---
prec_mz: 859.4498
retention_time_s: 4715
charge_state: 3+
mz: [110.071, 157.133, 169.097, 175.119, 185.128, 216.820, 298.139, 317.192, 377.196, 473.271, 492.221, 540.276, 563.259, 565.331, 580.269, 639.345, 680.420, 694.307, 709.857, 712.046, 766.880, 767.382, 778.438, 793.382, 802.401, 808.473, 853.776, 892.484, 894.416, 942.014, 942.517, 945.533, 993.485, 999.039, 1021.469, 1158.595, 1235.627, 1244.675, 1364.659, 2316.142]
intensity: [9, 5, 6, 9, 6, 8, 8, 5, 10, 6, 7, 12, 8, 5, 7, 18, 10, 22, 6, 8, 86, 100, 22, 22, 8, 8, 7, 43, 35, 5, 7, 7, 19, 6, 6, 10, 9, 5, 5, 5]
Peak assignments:
ion	m/z
y1	175.12
y3	317.19
y6	680.42
y7	808.47
y8	945.53
y8++	473.27
y10++	565.33
y11	1244.68
y14++	778.44
y16++	892.48
y17++	942.01
y18++	999.04
b2	185.13
b5	580.27
b6	694.31
b7	793.38
b9	1021.47
a2	157.13
a9	993.49
prec-NH3+++	853.78
imm. H	110.07
y17++ M+1	942.52
Likeliest peptide: LAEEHNVPMPTIDLAHQHLIAAR
Probability: 0.99
Mods: none; Molecular formula: C113H182N34O33S; Theoretical neutral mass: 2575.3329 Da; Matched intensity: 41%; Cleavages seen: 12 of 22; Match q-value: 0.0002; Species: Phaffia rhodozyma; Neutral mass: 2575.328 Da; Order taken from the database: L1-A2, E3-H5, P8-M9, P10-I12, L14-A15, H18-I20

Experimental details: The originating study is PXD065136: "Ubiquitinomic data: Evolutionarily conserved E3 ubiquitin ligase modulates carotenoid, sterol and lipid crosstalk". The specimen is from Phaffia rhodozyma. Experimental condition: strain: CBS 6938; material: cells; time: 12 h culture; extract: K-ε-GG ubiquitin remnant peptide enrichment. Digestion protease: trypsin. MS instrument: Q Exactive HF-X | fragmentation: HCD.